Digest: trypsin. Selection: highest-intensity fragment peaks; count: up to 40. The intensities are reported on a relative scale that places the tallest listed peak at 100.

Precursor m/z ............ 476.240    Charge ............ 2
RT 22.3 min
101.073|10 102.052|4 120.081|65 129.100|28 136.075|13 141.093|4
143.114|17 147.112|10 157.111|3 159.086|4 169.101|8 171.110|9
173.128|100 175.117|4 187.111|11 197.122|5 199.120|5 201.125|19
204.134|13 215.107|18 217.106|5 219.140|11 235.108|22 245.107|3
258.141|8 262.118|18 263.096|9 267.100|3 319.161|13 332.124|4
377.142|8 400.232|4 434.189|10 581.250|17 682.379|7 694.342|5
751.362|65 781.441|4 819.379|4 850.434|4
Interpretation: TVGLFDDGK (almost certain)
Mods: none | Calculated mass: 950.4709 Da | Explained intensity: 59% | Cleavages seen: 8 of 8 | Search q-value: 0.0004 | Measured neutral mass: 950.465 Da | Termini: one end was not made by the enzyme | Order not fixed by the main ion series: none
Fragment assignments: 173.128 is a2; 751.362 is y7; 120.081 is imm F; 201.125 is b2; 581.250 is y5; 319.161 is y3; 204.134 is y2; 187.111 is y2-NH3; 434.189 is y4; 147.112 is y1; 258.141 is b3; 694.342 is y6; 850.434 is y8